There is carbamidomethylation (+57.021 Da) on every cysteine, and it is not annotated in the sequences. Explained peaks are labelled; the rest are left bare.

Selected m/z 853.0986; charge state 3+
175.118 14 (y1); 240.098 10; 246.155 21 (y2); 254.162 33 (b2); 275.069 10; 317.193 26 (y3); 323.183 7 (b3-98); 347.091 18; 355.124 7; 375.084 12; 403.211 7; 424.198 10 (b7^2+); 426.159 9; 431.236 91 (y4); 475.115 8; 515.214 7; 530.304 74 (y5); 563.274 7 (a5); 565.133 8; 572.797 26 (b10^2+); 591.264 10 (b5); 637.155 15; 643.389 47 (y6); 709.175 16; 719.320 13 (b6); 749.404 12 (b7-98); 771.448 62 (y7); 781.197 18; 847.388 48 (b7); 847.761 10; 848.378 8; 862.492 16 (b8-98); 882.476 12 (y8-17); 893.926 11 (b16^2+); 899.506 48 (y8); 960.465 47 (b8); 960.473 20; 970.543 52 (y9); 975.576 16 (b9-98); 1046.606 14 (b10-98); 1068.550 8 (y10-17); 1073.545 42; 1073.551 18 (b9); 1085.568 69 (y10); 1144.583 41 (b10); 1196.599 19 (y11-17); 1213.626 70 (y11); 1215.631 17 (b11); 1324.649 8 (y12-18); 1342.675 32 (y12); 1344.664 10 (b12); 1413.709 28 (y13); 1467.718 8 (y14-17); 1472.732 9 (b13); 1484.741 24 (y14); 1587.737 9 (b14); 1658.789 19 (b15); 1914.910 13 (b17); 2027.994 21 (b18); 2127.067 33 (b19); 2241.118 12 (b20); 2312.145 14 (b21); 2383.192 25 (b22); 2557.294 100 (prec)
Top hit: RPS[Phospho]GIQQLLAAEQDAQQIVNAAR (confident, 99%)
Modified residues: phosphorylation on S3; Chemical formula: C104H178N35O38P; Mass error: -2.7 ppm; Matched intensity: 85%; Backbone bonds with an ion: 19 of 22; Measured neutral mass: 2556.274 Da

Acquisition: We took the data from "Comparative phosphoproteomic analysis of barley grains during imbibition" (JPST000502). Embryos from imbibed half-grains were extracted in 8 M urea, digested with Lys-C and trypsin, and SDB-XC desalted. Phosphopeptides were enriched by HAMMOC titania tips and analysed by LC-MS/MS on a TripleTOF 5600. Experimental condition: organism: Hordeum vulgare; strain: Golden Promise; material: embryo; extract: phosphopeptide enrichment (HAMMOC, titania). For digestion, trypsin was used. These spectra were measured on TripleTOF 5600.